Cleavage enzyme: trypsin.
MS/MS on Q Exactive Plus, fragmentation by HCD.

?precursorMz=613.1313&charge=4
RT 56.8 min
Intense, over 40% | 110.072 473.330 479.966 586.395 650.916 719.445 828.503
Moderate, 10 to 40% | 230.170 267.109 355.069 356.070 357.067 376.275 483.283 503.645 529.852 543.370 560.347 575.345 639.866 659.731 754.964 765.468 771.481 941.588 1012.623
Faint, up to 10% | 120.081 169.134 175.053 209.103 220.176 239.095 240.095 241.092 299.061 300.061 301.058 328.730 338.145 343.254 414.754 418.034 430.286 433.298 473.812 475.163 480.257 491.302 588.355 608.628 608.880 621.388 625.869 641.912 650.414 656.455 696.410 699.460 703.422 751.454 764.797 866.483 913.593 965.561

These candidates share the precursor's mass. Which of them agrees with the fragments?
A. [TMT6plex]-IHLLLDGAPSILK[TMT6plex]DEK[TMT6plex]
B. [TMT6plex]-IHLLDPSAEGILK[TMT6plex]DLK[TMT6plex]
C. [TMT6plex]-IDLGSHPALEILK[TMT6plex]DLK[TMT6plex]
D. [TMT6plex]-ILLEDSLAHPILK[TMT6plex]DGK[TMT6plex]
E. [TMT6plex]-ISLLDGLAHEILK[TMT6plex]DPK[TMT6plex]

E. Totals of matched b and y ions: 2 for A, 2 for B, 2 for C, 3 for D and 24 for E.

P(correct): 99%
Peak identities:
- immonium H, 110.072
- internal AH, 209.103
- intact tag, 230.170
- internal HE, 267.109
- internal AHE, 338.145
- b1, 343.254
- y1, 376.275
- b2, 430.286
- y2, 473.330
- y8+++, 479.966
- y9+++, 503.645
- y5++, 529.852
- b3, 543.370
- y11+++, 560.347
- b9++, 575.345
- y6++, 586.395
- y3, 588.355
- precursor-H2O++++, 608.628
- precursor-NH3++++, 608.880
- b13+++, 621.388
- b10++, 639.866
- y7-H2O++, 641.912
- y7++, 650.916
- b4, 656.455
- b14+++, 659.731
- b11++, 696.410
- internal ILK[TMT6plex]D, 699.460
- y8++, 719.445
- y9++, 754.964
- b5, 771.481
- b6, 828.503
- a7, 913.593
- b7, 941.588
- b8, 1012.623